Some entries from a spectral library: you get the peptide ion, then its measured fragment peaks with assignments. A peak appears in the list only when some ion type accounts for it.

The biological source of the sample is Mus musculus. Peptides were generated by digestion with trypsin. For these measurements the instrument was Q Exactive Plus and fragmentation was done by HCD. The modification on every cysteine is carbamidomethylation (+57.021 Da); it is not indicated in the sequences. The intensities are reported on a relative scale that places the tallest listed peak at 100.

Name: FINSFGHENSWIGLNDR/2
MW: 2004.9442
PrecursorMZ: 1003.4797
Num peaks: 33
175.1186 71 y1
202.0819 11 int. NS
233.1645 52 a2
261.1587 38 b2
375.2024 21 b3
404.1887 28 y3
444.2210 9 b4-18
462.2377 8 b4
557.2676 9 y5-17
574.2964 100 y5
670.8215 23 y11^2
687.3774 46 y6
699.3253 8 y12^2
775.3866 18 a7
803.3873 25 b7
816.3835 18 y14^2
864.8882 19 y15-17^2
873.4177 28 y15^2
960.4833 41 y8
994.4720 8 precursor-18^2
994.9668 44 precursor-17^2
1046.4584 8 b9
1074.5262 82 y9
1186.5651 8 y10-17
1203.5736 63 y10
1323.6208 9 y11-17
1340.6415 44 y11
1380.6423 8 y12-17
1397.6567 87 y12
1432.6733 16 b12
1544.7146 36 y13
1631.7687 19 y14
1745.7964 23 y15
Confidence: 0.99

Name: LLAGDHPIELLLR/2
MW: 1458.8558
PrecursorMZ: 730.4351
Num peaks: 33
110.0714 25 imm H
157.1333 6 int. LA-28
175.1189 23 y1
185.1287 4 int. LA
199.1801 29 a2
215.1392 5 int. IE-28
227.1749 20 b2
243.1342 3 int. IE
288.2035 4 y2
310.1142 3 int. GDH
357.1784 3 int. LAGD
381.1505 7 int. AGDH
401.2877 3 y3
427.2811 4 y7^2
486.8036 8 y8-18^2
495.8081 12 y8^2
514.3698 8 y4
579.3248 14 a6
581.8326 8 y10^2
607.3195 17 b6
617.3506 25 y11^2
643.4121 7 y5
673.8928 12 y12^2
721.4333 4 precursor-18^2
721.9321 6 precursor-18^2 iso1
756.4973 6 y6
853.5494 100 y7
946.4967 6 b9
990.6094 20 y8
1059.5804 5 b10
1105.6270 3 y9
1162.6577 11 y10
1233.6941 19 y11
Confidence: 0.99

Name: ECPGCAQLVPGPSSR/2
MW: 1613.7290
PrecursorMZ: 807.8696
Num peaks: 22
155.0815 3 int. PG
172.1081 5 int. AQ-28
175.1192 7 y1
200.1026 5 int. AQ
242.1492 3 int. QL
290.0807 4 b2
313.1869 2 int. AQL
315.1118 9 int. CPG
386.1483 5 int. PGCA
503.2589 5 y5
514.2068 12 int. PGCAQ
583.2800 4 y6-17
600.3088 100 y6
627.2906 9 int. PGCAQL
663.3329 16 y13^2
699.3776 20 y7
812.4628 11 y8
940.5215 11 y9
1011.5628 12 y10
1171.5894 2 y11
1228.6075 4 y12
1325.6598 17 y13
Confidence: 0.99

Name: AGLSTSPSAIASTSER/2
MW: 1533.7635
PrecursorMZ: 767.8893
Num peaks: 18
129.0656 6 b2
175.1191 15 y1
185.0913 9 int. SP
201.1229 10 int. LS
242.1494 7 b3
258.1447 5 int. GLS
301.1864 7 a4
311.1723 11 b4-18
329.1805 10 b4
509.7649 10 y10^2
579.2723 9 y5
650.3093 22 y6
763.3917 10 y7
834.4251 8 y8
1018.5142 100 y10
1105.5447 30 y11
1206.5923 17 y12
1293.6216 15 y13
Confidence: 0.99

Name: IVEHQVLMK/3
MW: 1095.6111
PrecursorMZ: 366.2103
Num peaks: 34
84.0447 3 imm E-18
84.0811 18 imm K-17
86.0968 100 imm L/I
101.0712 2 imm Q
102.0551 3 imm E
104.0529 7 imm M
110.0713 11 imm H
129.1020 23 y1-18
130.0860 12 y1-17
147.1124 20 y1
185.1644 11 a2
201.1227 11 int. VE-28
213.1596 3 b2
229.1178 3 int. VE
249.0977 6 int. EH-18
266.1238 4 int. HQ
267.1074 5 int. EH
278.1526 9 y2
341.2179 2 int. QVL
378.2143 15 y6^2
391.2366 5 y3
395.1670 3 int. EHQ
433.7302 8 y7-18^2
442.7355 3 y7^2
478.2779 3 int. HQVL
490.3051 5 y4
492.2688 5 y8^2
494.2343 6 int. VEHQ
589.3075 3 b5-18
601.3398 4 y5-17
607.3154 3 b5
618.3589 8 y5
706.3867 5 b6
755.4202 7 y6
Confidence: 0.99

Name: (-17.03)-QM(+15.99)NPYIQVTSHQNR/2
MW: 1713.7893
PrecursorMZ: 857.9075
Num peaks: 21
175.1190 34 y1
259.0746 8 b2
373.1161 52 b3
417.2228 8 y3
442.1771 16 a4
470.1718 30 b4
554.2751 9 y4
569.2397 9 b5-64
605.2360 39 a5
633.2347 24 b5
641.3172 25 y5
671.8492 10 y11^2
742.3579 54 y6
810.3779 23 b7-64
825.8988 9 precursor-64^2
841.4285 32 y7
848.8897 9 precursor-18^2
952.4702 25 y8-17
969.4822 100 y8
1082.5676 45 y9
1245.6455 16 y10
Confidence: 0.90